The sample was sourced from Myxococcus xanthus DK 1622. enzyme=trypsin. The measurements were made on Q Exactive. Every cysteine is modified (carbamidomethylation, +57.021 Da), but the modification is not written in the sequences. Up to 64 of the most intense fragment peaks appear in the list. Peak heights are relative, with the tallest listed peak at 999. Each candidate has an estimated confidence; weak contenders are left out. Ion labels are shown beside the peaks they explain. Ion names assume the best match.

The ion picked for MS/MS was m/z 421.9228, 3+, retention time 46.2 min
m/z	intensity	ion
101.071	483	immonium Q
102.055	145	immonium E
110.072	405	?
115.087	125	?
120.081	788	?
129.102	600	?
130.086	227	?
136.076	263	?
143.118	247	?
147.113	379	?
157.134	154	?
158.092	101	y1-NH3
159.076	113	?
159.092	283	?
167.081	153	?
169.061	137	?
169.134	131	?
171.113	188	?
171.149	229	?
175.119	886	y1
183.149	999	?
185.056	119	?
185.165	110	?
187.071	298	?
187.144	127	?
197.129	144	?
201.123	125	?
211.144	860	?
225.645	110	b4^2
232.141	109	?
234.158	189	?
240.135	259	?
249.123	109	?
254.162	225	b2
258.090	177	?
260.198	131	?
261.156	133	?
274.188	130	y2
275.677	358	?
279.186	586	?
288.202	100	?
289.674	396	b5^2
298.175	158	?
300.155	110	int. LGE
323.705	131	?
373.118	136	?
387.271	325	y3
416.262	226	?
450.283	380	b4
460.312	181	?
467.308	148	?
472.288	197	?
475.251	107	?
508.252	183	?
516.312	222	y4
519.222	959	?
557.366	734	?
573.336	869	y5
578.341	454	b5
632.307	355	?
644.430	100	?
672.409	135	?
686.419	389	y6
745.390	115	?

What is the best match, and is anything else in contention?
PRPVQLGELVR
Certainty: 99%